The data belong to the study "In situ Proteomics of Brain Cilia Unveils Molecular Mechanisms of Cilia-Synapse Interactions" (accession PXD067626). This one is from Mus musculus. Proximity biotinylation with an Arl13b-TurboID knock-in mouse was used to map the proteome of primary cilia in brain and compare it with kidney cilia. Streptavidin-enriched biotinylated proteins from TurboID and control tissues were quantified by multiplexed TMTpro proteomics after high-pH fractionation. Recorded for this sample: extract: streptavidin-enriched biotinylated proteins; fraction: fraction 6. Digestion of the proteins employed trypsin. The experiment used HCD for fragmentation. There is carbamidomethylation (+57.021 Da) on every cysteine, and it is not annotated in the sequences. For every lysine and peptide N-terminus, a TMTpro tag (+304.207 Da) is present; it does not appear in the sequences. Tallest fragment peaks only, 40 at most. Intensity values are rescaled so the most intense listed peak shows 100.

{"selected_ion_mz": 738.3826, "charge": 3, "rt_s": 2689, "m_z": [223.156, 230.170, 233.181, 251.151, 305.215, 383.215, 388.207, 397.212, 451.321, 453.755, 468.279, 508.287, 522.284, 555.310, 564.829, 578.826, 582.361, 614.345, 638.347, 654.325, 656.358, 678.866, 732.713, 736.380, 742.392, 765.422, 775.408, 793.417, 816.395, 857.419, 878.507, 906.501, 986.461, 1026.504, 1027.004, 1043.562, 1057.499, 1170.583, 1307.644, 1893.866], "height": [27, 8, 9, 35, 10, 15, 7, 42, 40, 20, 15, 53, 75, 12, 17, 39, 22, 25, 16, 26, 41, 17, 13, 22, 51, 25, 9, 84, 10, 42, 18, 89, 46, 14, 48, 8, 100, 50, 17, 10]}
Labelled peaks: HL-CO internal (223.156), HL internal (251.151), tag ion (305.215), b4-H2O^2 (388.207), b4^2 (397.212), y1 (451.321), b5^2 (453.755), b1 (468.279), b6^2 (522.284), b2 (555.310), b7^2 (578.826), y2 (582.361), b8^2 (614.345), b3-H2O (638.347), y8^2 (654.325), b3 (656.358), b9^2 (678.866), prec-NH3^3 (732.713), b10^2 (736.380), y3 (742.392), a4 (765.422), b4-H2O (775.408), b4 (793.417), b11^2 (816.395), y4 (857.419), a5 (878.507), b5 (906.501), y5 (986.461), b6 (1043.562), y6 (1057.499), y7 (1170.583), y8 (1307.644)
Proposed peptide: YSTHLHLAEDCMK (confidence 0.99)
Mods: only the fixed ones; Chemical formula: C84[13C]14H155N21[15N]4O28S2; Explained intensity: 86%; Backbone bonds with an ion: 12 of 12; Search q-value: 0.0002; Species: Mus musculus; Measured neutral mass: 2212.126 Da